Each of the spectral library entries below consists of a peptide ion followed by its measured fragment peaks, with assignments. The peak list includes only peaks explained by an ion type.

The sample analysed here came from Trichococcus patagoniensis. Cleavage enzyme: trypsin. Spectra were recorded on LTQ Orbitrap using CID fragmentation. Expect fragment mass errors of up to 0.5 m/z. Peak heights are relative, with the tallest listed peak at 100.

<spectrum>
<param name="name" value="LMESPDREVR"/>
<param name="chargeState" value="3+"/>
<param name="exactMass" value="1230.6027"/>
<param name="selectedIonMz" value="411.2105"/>
<peak_mz>217.05 337.57 429.85 461.27 485.20 494.25 558.50 559.83 673.28</peak_mz>
<relInt>10 14 7 3 9 100 35 36 5</relInt>
<ion>"a2" "y5++ or b6++" "y7++" "b4" "y8-H2O++" "y8++" "b5" "y9++" "b6"</ion>
</spectrum>
Confidence: 99%

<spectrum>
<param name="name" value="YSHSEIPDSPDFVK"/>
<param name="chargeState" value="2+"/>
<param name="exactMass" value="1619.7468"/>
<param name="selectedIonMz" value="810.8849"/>
<peak_mz>387.99 393.03 604.09 676.79 685.69 689.25 699.18 717.13 718.11 801.61 904.18 905.38 929.04 1017.37 1018.48 1228.37 1233.57 1474.31</peak_mz>
<relInt>3 3 11 13 37 4 10 53 4 21 100 5 7 22 4 3 23 6</relInt>
<ion>"b3" "y3" "b5" "y12-H2O++" "y12++" "a6" "b6-H2O" "b6" "b6 isotope" "p-H2O++" "y8" "y8 isotope" "b8" "y9" "y9 isotope" "b11" "y11" "b13"</ion>
</spectrum>
Confidence: 99%

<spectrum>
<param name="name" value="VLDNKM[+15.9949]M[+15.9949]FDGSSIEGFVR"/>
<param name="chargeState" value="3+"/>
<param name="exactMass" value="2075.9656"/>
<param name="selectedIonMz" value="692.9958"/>
<peak_mz>478.21 563.81 607.28 635.74 680.96 720.32 735.76 807.52 875.49 902.39 923.89 932.96 951.71</peak_mz>
<relInt>16 17 29 24 65 16 16 15 17 8 32 100 22</relInt>
<ion>"y4" "b9++" "y5 or y11++" "b11++" "y12++" "y6" "b13++" "y7" "y15++" "b16++" "y16-H2O++" "y16++" "y9 or b17++"</ion>
</spectrum>
Confidence: 99%